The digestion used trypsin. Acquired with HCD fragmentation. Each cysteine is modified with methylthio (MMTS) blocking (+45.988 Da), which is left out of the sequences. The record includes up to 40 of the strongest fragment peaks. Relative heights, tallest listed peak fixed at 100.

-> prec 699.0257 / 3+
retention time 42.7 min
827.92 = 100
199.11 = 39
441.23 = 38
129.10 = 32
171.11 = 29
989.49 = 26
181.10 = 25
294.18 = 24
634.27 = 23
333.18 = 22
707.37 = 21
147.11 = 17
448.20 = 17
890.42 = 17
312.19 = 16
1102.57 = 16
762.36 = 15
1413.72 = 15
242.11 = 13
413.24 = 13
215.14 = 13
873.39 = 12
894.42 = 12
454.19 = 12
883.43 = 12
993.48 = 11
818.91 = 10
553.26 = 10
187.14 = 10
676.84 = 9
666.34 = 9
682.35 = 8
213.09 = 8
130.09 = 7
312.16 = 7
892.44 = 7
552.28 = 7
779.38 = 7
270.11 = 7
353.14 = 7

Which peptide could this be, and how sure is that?
PTLEPGSPDVIVQKGEDGEK (confident, 99%)

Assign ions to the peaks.
y16^2+ at 827.92; b2 at 199.11; b4 at 441.23; y1-H2O at 129.10; a2 at 171.11; y9 at 989.49; b2-H2O at 181.10; b3-H2O at 294.18; y6 at 634.27; y3 at 333.18; y13^2+ at 707.37; y1 at 147.11; y4 at 448.20; y8 at 890.42; b3 at 312.19; y10 at 1102.57; y7 at 762.36; y13 at 1413.72; internal PGS at 242.11; a4 at 413.24; internal TL at 215.14; y8-NH3 at 873.39; b9 at 894.42; internal PGSPD at 454.19; y17-H2O^2+ at 883.43; b10 at 993.48; y16-H2O^2+ at 818.91; internal PGSPDV at 553.26; internal TL-CO at 187.14; b7 at 682.35; internal PD at 213.09; y1-NH3 at 130.09; internal PDV at 312.16; y17^2+ at 892.44

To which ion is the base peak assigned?
The ion y16^2+ gives the peak at m/z 827.92; it corresponds to the last 16 residues (PGSPDVIVQKGEDGEK), charge 2+.